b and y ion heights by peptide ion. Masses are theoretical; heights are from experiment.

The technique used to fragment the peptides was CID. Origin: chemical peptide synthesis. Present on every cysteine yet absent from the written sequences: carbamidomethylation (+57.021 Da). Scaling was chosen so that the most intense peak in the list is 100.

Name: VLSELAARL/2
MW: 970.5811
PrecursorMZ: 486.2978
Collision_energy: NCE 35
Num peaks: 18
213.160 25 b2
272.184 1 y5^2
288.203 10 y2
300.192 5 b3
359.240 20 y3
380.222 6 y7^2
420.751 100 b8^2
429.234 8 b4
430.277 28 y4
436.764 3 y8^2
542.318 14 b5
543.361 16 y5
613.356 10 b6
672.404 7 y6
684.393 6 b7
759.436 77 y7
840.494 20 b8
872.520 2 y8

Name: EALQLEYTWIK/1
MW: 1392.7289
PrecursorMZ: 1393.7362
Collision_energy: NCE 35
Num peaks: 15
442.230 2 b4
446.276 13 y3
547.324 56 y4
555.314 18 b5
684.356 16 b6
710.387 100 y5
839.430 53 y6
847.420 33 b7
948.467 44 b8
952.514 35 y7
1080.572 23 y8
1134.547 81 b9
1193.656 42 y9
1247.631 52 b10
1264.694 40 y10

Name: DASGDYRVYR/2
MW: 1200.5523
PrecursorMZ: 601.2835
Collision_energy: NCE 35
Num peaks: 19
175.119 2 y1
187.071 1 b2
274.103 1 b3
331.125 1 b4
338.182 2 y2
378.711 81 y5^2
436.225 1 y6^2
437.251 4 y3
446.152 1 b5
464.735 1 y7^2
508.251 5 y8^2
543.770 100 y9^2
609.215 1 b6
756.415 2 y5
765.316 1 b7
864.385 1 b8
871.442 1 y6
928.464 1 y7
1027.448 4 b9

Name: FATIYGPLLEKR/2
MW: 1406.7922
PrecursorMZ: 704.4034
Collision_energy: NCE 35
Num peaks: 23
219.113 3 b2
303.214 22 y2
320.160 13 b3
378.242 5 y6^2
432.257 11 y3
433.245 14 b4
488.285 20 y8^2
545.341 26 y4
595.351 40 y10^2
596.308 12 b5
617.348 3 b11^2
630.869 11 y11^2
653.329 5 b6
658.425 3 y5
755.477 38 y6
812.499 100 y7
863.466 1 b8
975.562 86 y8
976.550 38 b9
1088.646 9 y9
1105.593 5 b10
1189.694 5 y10
1233.688 4 b11

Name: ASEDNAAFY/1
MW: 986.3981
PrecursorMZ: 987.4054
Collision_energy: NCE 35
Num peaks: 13
288.119 1 b3
329.150 1 y2
400.187 1 y3
403.146 3 b4
471.224 1 y4
517.189 9 b5
585.267 3 y5
588.226 17 b6
659.263 34 b7
700.294 13 y6
806.332 100 b8
829.336 3 y7
916.368 1 y8

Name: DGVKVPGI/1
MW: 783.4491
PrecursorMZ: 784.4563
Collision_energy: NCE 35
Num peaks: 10
272.124 3 b3
286.176 1 y3
385.245 4 y4
400.219 20 b4
499.287 100 b5
513.340 2 y5
596.340 1 b6
612.408 1 y6
653.362 6 b7
669.429 11 y7